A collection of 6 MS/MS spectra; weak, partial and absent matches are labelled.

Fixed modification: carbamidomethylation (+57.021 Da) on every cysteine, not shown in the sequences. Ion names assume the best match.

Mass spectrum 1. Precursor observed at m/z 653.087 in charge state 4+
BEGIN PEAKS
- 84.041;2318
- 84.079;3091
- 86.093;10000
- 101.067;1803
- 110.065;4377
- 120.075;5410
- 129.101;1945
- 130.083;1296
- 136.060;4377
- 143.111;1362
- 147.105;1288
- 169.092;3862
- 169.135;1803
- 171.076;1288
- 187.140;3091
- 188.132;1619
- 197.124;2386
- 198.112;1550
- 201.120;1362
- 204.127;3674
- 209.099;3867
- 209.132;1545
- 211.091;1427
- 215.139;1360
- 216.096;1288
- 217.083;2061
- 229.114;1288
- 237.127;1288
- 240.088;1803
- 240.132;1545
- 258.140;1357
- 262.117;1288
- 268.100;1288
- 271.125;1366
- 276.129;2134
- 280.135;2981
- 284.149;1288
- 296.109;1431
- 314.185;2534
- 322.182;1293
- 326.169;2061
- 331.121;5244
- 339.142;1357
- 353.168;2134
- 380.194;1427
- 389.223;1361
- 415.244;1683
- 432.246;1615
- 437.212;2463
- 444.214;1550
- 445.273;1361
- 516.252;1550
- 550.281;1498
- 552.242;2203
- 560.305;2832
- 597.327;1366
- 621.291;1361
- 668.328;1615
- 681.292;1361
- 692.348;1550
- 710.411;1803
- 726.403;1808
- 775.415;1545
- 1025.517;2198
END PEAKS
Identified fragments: y4 at 445.273; y5 +D at 560.305; b4 at 389.223; b7 +IAH at 710.411; b16^2+ at 775.415; b21^2+ at 1025.517; y3-H2O at 314.185
First choice: LGFAIAHALDDSAPAVDGLSQDLQGK, probability 60%

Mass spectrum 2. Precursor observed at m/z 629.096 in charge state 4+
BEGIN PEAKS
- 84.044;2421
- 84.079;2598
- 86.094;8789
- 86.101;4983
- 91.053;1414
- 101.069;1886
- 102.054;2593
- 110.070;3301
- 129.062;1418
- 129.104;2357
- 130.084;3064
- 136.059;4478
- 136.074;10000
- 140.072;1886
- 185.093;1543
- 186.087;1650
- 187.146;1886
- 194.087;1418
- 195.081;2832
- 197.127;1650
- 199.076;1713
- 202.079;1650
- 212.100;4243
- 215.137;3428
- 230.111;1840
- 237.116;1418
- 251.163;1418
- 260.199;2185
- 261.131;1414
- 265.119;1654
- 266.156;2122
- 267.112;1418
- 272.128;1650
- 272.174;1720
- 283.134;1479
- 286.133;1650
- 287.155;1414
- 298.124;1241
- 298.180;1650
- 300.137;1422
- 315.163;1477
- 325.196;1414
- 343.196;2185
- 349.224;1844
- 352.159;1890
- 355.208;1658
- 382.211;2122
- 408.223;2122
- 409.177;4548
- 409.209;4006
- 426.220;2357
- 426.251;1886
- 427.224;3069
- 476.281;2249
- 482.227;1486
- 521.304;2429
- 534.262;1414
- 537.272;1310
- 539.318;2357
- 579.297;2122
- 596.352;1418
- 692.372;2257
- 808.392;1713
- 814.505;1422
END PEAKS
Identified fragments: y2 +LK at 260.199; y3^2+ +L at 187.146; y8 at 814.505; y9^2+ +H at 476.281; b2 +QT at 230.111; b3 +I at 343.196; y1-H2O at 129.104; y1-NH3 at 130.084; b2-H2O at 212.100; b4-NH3 at 427.224; b5-H2O at 539.318; b6-H2O at 596.352; internal IGGS at 315.163; Imm-E-H2O at 84.044; Imm-L/I at 86.094; Imm-E at 102.054; Imm-H at 110.070; Imm-Y at 136.074
First choice: QTITIGGSEIYTGQLHGVDVALLK, probability 90%
PTMs: none

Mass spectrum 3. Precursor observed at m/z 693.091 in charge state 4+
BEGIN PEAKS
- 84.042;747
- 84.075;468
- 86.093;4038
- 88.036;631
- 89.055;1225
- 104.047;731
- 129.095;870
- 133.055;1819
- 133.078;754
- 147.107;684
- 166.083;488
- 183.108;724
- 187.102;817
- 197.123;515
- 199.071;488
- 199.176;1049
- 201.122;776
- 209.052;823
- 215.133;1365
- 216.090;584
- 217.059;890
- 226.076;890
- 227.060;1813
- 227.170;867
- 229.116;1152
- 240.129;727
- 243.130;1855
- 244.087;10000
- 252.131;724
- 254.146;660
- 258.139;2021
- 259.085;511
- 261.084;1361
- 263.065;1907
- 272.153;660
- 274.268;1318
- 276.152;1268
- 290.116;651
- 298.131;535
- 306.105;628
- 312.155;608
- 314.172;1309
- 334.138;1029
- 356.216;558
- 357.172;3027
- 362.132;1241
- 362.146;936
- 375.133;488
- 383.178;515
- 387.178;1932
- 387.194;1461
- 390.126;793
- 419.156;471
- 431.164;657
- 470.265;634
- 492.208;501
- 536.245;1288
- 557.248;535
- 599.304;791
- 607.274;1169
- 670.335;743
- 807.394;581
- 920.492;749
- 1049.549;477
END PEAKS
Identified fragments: y2 +EK at 276.152; y4 +ME at 536.245; y5 +A at 607.274; y7 +IS at 807.394; y8 +L at 920.492; b3 +DQI at 357.172; b4 +I at 470.265; b5 +E at 599.304; b6 +A at 670.335; y3-H2O at 387.194
First choice: DQIIEAVSAM(+15.99)SVM(+15.99)DVVELISAMEEK, probability 90%
PTMs: oxidation on M10 and oxidation on M13

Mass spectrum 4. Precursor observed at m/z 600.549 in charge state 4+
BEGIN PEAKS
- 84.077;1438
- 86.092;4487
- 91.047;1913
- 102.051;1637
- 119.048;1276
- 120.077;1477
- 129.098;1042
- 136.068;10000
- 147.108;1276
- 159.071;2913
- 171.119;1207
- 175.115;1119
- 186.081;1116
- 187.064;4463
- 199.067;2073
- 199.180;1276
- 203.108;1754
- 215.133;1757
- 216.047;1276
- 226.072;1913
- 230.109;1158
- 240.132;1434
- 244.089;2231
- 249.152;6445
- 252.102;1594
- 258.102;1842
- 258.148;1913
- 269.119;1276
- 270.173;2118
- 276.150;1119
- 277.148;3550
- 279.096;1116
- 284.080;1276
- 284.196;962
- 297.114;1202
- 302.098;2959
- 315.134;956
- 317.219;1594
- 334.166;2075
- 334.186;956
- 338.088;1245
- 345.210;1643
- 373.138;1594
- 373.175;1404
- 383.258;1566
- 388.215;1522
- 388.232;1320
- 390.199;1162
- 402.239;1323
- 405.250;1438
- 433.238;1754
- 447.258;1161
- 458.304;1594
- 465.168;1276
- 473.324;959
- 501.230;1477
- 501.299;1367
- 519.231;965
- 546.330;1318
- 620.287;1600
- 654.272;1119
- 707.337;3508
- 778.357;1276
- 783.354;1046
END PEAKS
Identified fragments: y2 +EK at 276.150; y3 +N at 390.199; y4 +E at 519.231; y5 +T at 620.287; y7 +AS at 778.357; b4 at 433.238; b5 +L at 546.330; y2-H2O at 258.148; y3-NH3 at 373.175; y4-H2O at 501.230; a4 at 405.250
First choice: YLGVLLYDADAIENAASTENEK, probability 90%
PTMs: none

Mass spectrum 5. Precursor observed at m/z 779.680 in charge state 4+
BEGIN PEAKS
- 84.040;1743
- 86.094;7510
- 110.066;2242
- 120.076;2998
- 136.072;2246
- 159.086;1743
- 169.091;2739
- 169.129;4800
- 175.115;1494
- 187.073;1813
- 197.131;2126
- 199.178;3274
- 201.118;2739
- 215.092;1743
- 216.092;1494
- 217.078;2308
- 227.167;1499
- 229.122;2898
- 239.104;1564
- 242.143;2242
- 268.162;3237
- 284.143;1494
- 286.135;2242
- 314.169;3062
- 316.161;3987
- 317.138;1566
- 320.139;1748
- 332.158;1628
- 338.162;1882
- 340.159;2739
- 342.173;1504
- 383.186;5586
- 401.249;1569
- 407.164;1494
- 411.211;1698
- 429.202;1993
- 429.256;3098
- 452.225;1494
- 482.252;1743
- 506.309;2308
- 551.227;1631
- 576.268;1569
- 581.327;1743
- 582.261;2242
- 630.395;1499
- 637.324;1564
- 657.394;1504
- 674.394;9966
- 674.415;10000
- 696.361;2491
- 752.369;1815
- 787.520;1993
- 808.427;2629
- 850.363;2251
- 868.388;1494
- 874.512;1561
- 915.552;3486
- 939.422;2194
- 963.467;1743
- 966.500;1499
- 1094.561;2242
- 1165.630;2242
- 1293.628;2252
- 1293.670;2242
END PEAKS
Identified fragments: y4 at 506.309; y6 +PA at 674.394; y8 +QL at 915.552; b7 at 808.427; b9 +AS at 966.500; b10 +Q at 1094.561; b12 +AQ at 1293.628; a2 at 199.178; internal DVVD at 429.202; internal LPAF at 429.256
First choice: IITDVHEASQAQPVADVVDVIQLPAFLAR, probability 90%
PTMs: none

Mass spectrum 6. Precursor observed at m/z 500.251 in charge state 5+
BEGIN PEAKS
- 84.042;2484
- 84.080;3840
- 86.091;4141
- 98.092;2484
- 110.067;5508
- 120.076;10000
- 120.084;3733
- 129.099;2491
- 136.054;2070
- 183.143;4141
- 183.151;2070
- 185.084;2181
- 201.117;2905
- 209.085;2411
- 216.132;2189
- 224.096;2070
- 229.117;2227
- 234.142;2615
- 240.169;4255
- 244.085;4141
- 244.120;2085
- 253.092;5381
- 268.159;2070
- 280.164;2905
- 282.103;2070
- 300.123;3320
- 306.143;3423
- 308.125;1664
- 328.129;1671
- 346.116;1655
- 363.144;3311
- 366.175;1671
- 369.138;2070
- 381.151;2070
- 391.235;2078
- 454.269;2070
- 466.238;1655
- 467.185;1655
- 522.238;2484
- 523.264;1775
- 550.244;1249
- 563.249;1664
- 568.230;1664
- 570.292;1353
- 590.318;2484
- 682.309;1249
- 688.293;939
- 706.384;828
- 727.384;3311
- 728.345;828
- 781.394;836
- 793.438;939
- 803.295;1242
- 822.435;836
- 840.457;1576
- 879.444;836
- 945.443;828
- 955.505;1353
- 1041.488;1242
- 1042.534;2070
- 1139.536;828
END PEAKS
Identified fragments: y2 +SK at 234.142; y5 +DQL at 590.318; y6 +H at 727.384; y7 +L at 840.457; y8 +D at 955.505; y9 +S at 1042.534; y10^2+ +P at 570.292; b5 at 454.269; y2-H2O at 216.132; y7-H2O at 822.435; b20-H2O^2+ at 945.443; Imm-K-NH3 at 84.080; Imm-F at 120.084
First choice: VGPISVGPSGGEFSSPSDLHDQLSK, probability 90%
PTMs: none

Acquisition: Sampled organism(s): Klebsiella pneumoniae. Proteins were cut into peptides with trypsin. What were the spectra measured on? TripleTOF 5600.